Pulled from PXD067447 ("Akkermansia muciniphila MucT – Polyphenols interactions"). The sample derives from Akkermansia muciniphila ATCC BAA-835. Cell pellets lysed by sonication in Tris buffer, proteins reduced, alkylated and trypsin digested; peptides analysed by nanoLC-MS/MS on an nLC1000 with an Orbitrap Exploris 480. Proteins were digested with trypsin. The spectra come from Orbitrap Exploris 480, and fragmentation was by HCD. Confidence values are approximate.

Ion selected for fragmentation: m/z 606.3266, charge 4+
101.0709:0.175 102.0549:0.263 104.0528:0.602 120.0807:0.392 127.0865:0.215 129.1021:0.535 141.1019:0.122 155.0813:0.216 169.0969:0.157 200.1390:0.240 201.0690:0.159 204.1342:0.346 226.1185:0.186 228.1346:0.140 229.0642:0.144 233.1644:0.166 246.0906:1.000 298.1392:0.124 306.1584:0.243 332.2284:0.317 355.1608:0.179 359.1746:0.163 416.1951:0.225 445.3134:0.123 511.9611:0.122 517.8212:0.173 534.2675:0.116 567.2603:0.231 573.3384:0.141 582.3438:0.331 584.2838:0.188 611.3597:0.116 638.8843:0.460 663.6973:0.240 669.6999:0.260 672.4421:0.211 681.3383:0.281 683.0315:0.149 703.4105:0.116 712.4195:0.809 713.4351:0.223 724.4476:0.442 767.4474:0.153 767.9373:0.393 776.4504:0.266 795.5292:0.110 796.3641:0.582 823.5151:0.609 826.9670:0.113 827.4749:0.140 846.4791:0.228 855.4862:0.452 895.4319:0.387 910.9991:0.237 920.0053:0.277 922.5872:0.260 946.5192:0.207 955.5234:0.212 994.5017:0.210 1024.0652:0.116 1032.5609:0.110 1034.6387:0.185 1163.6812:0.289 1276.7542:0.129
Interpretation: MNIGPAEGTQFIESFKNLIKGK
Assignment confidence: 99%
Modifications: none
Elemental formula: C109H176N28O32S
Theoretical neutral mass: 2421.2726 Da
Precursor error: +1.9 ppm
Share of listed intensity explained: 73%
Taxon: Akkermansia muciniphila
Order taken from the database: M1-N2, S14-K16, N17-L18, G21-K22
Labelled peaks: 101.0709 (imm Q), 102.0549 (imm E), 104.0528 (imm M), 120.0807 (imm F), 127.0865 (int. GP-CO), 129.1021 (y1-H2O), 141.1019 (int. PA-CO), 155.0813 (int. GP), 169.0969 (int. PA), 200.1390 (int. NI-CO), 204.1342 (y2), 226.1185 (int. GPA), 228.1346 (int. NI), 229.0642 (b2-NH3), 246.0906 (b2), 298.1392 (int. PAE), 332.2284 (y3), 355.1608 (int. GPAE), 359.1746 (b3), 416.1951 (b4), 445.3134 (y4), 517.8212 (y9^2), 567.2603 (b6-NH3), 573.3384 (y10-H2O^2), 582.3438 (y10^2), 584.2838 (b6), 638.8843 (y11^2), 669.6999 (y18^3), 672.4421 (y6), 703.4105 (y12-H2O^2), 712.4195 (y12^2), 767.4474 (y13-H2O^2), 767.9373 (y13-NH3^2), 776.4504 (y13^2), 826.9670 (y14^2), 827.4749 (y14^2+i), 846.4791 (y15-H2O^2), 855.4862 (y15^2), 910.9991 (y16-H2O^2), 920.0053 (y16^2), 946.5192 (y17-H2O^2), 955.5234 (y17^2), 1032.5609 (y19^2), 1034.6387 (y9), 1163.6812 (y10), 1276.7542 (y11)